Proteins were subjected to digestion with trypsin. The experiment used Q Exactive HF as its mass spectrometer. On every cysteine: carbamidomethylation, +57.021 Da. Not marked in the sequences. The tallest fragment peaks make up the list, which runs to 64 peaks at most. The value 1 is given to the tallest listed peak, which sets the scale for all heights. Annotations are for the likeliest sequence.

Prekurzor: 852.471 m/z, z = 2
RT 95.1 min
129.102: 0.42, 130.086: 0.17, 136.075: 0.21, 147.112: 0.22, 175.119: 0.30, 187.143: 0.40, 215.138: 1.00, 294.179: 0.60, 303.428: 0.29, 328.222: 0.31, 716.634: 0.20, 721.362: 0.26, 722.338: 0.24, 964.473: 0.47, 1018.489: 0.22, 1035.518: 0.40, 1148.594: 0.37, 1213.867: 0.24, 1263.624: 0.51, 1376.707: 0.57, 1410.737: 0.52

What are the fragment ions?
215.138 [b2] | 294.179 [y2] | 1376.707 [y13] | 1410.737 [b14] | 1263.624 [y12] | 964.473 [y9] | 129.102 [y1-H2O] | 1035.518 [y10] | 187.143 [a2] | 1148.594 [y11] | 328.222 [b3] | 1018.489 [y10-NH3] | 147.112 [y1] | 130.086 [y1-NH3]

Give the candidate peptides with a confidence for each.
TLILDLASRPGGTDFK [0.99]

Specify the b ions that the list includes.
b2, b3 and b14.

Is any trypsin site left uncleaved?
Missed cleavages: none.